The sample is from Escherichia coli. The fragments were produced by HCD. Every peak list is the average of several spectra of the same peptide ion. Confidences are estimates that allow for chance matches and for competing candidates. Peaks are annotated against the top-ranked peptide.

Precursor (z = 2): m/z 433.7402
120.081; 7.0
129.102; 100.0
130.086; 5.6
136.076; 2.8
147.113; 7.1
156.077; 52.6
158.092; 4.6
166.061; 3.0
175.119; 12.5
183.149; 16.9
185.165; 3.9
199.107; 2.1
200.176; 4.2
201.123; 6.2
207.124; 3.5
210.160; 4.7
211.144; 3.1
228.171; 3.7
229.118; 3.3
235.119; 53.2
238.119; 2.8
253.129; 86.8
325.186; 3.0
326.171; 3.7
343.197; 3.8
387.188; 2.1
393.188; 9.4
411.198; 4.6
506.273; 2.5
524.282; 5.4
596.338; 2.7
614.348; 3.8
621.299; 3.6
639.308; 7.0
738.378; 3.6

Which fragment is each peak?
ion	m/z
y1 +H	156.077
y2 +P	253.129
y4 +GT	411.198
y5 +I	524.282
y6 +D	639.308
y7 +V	738.378
b2 +KV	228.171
b3 +D	343.197
b6 +IGT	614.348
y2-H2O	235.119
y4-H2O	393.188
y5-H2O	506.273
y6-H2O	621.299
b2-H2O	210.160
b2-NH3	211.144
b3-H2O	325.186
b3-NH3	326.171
b6-H2O	596.338
a2	200.176
internal TP	199.107
internal DI-CO	201.123
internal DI	229.118
internal DIGT	387.188

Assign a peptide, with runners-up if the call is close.
KVDIGTPH, probability 0.99